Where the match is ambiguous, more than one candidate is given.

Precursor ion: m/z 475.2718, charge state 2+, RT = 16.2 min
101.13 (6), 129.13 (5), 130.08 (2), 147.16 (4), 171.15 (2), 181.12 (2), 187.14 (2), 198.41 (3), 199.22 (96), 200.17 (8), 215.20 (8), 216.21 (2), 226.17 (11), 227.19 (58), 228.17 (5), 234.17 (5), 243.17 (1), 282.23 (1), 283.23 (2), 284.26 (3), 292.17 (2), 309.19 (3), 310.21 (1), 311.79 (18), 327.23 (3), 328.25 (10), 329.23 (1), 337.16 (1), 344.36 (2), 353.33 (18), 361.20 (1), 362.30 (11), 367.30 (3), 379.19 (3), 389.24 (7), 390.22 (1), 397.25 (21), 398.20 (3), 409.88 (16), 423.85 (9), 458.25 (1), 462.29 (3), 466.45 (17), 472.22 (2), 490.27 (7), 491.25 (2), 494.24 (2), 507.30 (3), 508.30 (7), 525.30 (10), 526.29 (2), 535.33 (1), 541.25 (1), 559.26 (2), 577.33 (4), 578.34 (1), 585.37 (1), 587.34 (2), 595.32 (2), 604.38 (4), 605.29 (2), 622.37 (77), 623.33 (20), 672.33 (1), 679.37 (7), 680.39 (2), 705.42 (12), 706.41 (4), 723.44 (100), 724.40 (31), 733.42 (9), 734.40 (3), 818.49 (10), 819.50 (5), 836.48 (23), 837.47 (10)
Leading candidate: ILTPQYSK
How sure: 0.99
PTMs: none
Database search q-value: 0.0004
Protein's organism: Ruminiclostridium cellulolyticum
Explained peaks: 147.16 is y1, 234.17 is y2, 397.25 is y3, 525.30 is y4, 622.37 is y5, 311.79 is y5++, 723.44 is y6, 362.30 is y6++, 836.48 is y7, 227.19 is b2, 328.25 is b3, 129.13 is y1-H2O, 379.19 is y3-H2O, 507.30 is y4-H2O, 508.30 is y4-NH3, 604.38 is y5-H2O, 705.42 is y6-H2O, 353.33 is y6-H2O++, 818.49 is y7-H2O, 409.88 is y7-H2O++, 199.22 is a2, 466.45 is parent-H2O++, 398.20 is y3 13C, 526.29 is y4 13C, 623.33 is y5 13C, 724.40 is y6 13C, 837.47 is y7 13C

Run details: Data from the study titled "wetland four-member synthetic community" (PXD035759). Sample conditions: organism: Ruminiclostridium cellulolyticum + Desulfovibrio vulgaris + Methanospirillum hungatei + Methanosaeta concilii; strain: H10 + Hildenborough + JF-1 + GP6; material: cells (quad-culture cell pellet); medium: modified VM medium with 10 g/L cellulose. The peptides come from proteins digested with trypsin. Mass spectrometer LTQ Orbitrap Elite, fragmentation HCD. Low-resolution MS/MS; allow 0.5 m/z on fragment masses.